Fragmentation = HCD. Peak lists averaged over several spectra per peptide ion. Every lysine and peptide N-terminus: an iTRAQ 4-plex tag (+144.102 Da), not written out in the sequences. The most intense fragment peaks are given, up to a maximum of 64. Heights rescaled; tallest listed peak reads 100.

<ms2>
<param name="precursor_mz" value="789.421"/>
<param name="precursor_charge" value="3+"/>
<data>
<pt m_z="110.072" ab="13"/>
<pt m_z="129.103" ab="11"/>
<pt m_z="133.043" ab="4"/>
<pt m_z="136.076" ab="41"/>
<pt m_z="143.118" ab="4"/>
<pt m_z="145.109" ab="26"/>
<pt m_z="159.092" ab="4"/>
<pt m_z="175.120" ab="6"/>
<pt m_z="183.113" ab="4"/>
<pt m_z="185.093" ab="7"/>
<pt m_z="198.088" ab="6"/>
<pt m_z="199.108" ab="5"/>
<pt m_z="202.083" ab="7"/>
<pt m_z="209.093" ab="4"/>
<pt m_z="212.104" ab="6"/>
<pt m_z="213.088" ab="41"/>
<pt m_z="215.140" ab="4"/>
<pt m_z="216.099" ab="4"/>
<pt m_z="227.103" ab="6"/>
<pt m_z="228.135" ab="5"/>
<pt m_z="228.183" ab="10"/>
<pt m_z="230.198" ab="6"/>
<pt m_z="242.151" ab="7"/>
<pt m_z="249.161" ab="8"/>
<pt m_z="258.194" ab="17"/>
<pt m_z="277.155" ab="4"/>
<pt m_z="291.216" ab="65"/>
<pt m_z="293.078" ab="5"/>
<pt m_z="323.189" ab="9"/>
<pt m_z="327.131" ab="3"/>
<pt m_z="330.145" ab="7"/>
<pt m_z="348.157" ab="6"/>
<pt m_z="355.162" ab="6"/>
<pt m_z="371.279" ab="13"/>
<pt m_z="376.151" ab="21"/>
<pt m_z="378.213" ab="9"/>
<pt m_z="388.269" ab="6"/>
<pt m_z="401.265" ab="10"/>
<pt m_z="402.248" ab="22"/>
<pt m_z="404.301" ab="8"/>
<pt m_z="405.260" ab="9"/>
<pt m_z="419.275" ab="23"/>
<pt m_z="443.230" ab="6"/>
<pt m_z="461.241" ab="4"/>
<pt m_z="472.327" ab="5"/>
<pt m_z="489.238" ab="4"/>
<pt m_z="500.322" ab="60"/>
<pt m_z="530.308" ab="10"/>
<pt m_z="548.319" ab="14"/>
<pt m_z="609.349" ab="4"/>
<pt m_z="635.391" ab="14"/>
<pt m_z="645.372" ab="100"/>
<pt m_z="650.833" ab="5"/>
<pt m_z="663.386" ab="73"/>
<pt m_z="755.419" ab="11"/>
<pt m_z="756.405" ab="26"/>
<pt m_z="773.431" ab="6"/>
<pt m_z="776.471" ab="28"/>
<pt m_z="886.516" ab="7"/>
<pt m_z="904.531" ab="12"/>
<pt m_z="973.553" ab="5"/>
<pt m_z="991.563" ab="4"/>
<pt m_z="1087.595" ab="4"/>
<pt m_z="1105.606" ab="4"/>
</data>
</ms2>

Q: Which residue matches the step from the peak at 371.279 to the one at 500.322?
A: The spacing of 129.043 matches glutamate (E), whose residue mass is 129.043.

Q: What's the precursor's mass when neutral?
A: The value is 2365.241 Da, the product of (m/z − 1.00728) and 3.

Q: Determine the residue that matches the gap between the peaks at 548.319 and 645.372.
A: A residue mass of 97.053, that of proline (P), matches the observed gap of 97.053.

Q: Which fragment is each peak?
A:
291.216: y1 +K
419.275: y2 +Q
548.319: y3 +E
645.372: y4 +P
323.189: y4++
773.431: y5 +Q
886.516: y6 +I
258.194: b1 +L
371.279: b2 +I
500.322: b3 +E
663.386: b4 +Y
776.471: b5 +I
904.531: b6 +Q
991.563: b7 +S
1105.606: b8 +N
401.265: y2-H2O
402.248: y2-NH3
530.308: y3-H2O
755.419: y5-H2O
756.405: y5-NH3
378.213: y5-H2O++
973.553: b7-H2O
1087.595: b8-H2O
230.198: a1
472.327: a3
635.391: a4
185.093: internal PD-CO
198.088: internal QS-H2O
199.108: internal PE-CO
202.083: internal SN
209.093: internal PE-H2O
212.104: internal NP
213.088: internal PD
216.099: internal QS
227.103: internal PE
242.151: internal IQ
249.161: internal YI-CO
277.155: internal YI
327.131: internal NPD
330.145: internal QSN
355.162: internal QPE
376.151: internal PDY
443.230: internal IQSN
489.238: internal PDYI
136.076: immonium Y
145.109: cleaved tag

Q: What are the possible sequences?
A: LIEYIQSNPDYIQPEQK (prob. 99%)

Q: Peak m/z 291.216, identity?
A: Ion y1 is the peak at m/z 291.216: the last residue (K), charge 1+.

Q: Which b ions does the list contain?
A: b1, b2, b3, b4, b5, b6, b7 and b8.

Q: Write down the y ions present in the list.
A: y1, y2, y3, y4, y5 and y6.